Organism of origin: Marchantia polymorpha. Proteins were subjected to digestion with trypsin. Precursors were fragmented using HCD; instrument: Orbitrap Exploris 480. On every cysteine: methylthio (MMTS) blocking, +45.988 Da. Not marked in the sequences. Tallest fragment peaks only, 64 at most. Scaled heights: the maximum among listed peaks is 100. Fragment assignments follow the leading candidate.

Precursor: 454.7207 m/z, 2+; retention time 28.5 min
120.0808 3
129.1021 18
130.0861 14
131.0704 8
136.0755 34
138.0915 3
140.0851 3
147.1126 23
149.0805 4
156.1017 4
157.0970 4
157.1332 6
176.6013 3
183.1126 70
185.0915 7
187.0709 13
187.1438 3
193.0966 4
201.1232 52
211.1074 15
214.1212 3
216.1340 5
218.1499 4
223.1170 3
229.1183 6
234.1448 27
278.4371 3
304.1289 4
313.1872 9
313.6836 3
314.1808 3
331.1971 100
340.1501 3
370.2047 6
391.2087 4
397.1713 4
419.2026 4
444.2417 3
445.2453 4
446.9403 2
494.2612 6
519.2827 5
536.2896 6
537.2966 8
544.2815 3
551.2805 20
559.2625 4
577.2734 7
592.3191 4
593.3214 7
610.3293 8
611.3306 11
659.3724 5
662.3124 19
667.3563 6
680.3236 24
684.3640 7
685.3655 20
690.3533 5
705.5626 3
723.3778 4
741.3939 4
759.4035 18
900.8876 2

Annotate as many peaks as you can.
y1 +K	147.1126
y2 +S	234.1448
y3 +P	331.1971
y4 +Y	494.2612
y5 +G	551.2805
y6 +E	680.3236
b2 +EV	229.1183
y1-H2O	129.1021
y1-NH3	130.0861
y2-H2O	216.1340
y3-H2O	313.1872
y6-H2O	662.3124
b2-H2O	211.1074
b3-H2O	340.1501
b4-H2O	397.1713
a2	201.1232
internal PS-CO	157.0970
internal PS	185.0915
internal EG	187.0709
Imm-Y	136.0755

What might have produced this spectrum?
EVEGYPSK (99%)

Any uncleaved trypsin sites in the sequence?
The peptide contains none.